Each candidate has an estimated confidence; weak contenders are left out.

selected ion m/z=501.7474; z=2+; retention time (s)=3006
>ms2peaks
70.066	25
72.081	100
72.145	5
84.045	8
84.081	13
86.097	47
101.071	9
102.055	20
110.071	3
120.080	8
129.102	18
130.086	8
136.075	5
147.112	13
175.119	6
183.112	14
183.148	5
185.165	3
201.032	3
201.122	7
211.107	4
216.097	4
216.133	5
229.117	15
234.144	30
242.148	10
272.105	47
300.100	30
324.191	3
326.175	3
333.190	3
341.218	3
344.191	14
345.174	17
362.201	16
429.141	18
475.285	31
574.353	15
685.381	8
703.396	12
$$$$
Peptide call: C(+39.99)GVEVIQSK (moderate)
Ion assignments: y1 +K 147.11, y2 +S 234.14, y3 +Q 362.20, y4 +I 475.29, y5 +V 574.35, y6 +E 703.40, b2 +C(+39.99)G 201.03, b3 +V 300.10, b4 +E 429.14, y1-H2O 129.10, y1-NH3 130.09, y2-H2O 216.13, y3-H2O 344.19, y3-NH3 345.17, y6-H2O 685.38, a3 272.11, int(VE-CO) 201.12, int(VE-H2O) 211.11, int(QS) 216.10, int(VE) 229.12, int(IQ) 242.15, int(VIQ) 341.22, imm V 72.08, imm E-H2O 84.05, imm K-NH3 84.08, imm L/I 86.10, imm Q 101.07, imm E 102.06

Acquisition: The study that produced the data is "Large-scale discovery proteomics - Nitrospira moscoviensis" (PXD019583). Sample from Nitrospira moscoviensis. Recorded for this sample: run type: fraction series; strain: M-1; genome: NZ_CP011801.1; material: cells; medium: NOB mineral salts medium with nitrite; setting: membrane bioreactor, steady state; extract: soluble protein fraction, high pH reversed-phase fractionated; fraction: high pH fraction 3. The proteins were cleaved with trypsin. Data acquired on Q Exactive.